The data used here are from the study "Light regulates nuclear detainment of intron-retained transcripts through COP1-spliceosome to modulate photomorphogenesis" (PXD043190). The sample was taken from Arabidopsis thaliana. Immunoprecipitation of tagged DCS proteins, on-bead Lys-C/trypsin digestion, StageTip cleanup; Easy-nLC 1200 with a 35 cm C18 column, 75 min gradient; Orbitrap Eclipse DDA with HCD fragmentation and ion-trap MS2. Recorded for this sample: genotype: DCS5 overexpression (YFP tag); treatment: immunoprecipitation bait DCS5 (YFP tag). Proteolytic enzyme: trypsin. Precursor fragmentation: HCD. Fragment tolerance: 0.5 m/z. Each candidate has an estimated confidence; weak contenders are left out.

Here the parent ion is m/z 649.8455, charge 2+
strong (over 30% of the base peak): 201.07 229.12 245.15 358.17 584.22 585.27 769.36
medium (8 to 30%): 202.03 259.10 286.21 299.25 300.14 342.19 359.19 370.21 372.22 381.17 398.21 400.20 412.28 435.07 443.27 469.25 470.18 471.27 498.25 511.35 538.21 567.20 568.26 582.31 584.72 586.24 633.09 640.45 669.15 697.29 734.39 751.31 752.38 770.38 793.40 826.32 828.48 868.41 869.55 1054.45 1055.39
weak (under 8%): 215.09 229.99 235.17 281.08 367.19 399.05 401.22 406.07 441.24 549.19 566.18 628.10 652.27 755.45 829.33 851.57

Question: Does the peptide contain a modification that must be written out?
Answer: No modifications to list.

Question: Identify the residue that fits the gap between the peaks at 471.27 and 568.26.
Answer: Observed difference: 96.99. Matching residue: proline (P). Residue mass: 97.05.

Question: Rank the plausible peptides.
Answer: VEELPSNVADLL
How sure: 99%

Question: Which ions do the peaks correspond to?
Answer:
201.07,a2
229.12,b2
245.15,y2
342.19,y3-18
358.17,b3
359.19,b3 iso1
443.27,a4
471.27,b4
568.26,b5
751.31,b7-18
769.36,b7
770.38,b7 iso1
828.48,y8
829.33,y8 iso1
868.41,b8
869.55,b8 iso1
1054.45,b10
1055.39,b10 iso1

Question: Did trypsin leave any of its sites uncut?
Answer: No site was missed.

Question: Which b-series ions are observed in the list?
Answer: b2, b3, b4, b5, b7, b8 and b10.